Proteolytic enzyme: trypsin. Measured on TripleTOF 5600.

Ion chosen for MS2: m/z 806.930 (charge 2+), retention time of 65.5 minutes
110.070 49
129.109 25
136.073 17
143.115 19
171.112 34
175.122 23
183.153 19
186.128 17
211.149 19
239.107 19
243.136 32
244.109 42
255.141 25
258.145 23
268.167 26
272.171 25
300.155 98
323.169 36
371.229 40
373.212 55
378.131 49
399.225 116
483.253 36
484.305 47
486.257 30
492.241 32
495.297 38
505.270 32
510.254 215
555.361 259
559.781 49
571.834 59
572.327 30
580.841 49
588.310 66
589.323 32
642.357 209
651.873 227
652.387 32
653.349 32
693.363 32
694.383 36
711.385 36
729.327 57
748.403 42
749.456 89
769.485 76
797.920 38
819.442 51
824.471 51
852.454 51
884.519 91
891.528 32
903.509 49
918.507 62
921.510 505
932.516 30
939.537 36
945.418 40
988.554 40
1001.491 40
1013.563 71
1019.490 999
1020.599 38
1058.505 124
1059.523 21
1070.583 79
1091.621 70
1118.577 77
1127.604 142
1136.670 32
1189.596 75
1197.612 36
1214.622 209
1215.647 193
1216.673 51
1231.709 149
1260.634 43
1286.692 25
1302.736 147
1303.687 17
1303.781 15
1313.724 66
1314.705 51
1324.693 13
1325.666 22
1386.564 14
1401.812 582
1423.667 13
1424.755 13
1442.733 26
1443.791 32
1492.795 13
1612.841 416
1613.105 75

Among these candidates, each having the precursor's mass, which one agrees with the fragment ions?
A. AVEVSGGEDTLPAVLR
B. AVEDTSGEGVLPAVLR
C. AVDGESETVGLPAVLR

Option A. Matching the b and y ions to the spectrum gives 18 for A, 9 for B and 7 for C.

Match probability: 0.99
Ion assignments:
- 555.361: y5
- 1214.622: y12
- 1127.604: y11
- 1058.505: b11
- 399.225: b4
- 300.155: b3
- 884.519: y8
- 1070.583: y10
- 769.485: y7
- 1013.563: y9
- 1313.724: y13
- 729.327: b8
- 371.229: a4
- 945.418: b10
- 797.920: p-18(2+)
- 1197.612: y12-17
- 171.112: b2
- 486.257: b5
- 268.167: PAV internal
- 1442.733: y14
- 175.122: y1
- 1325.666: b14
- 1424.755: y14-18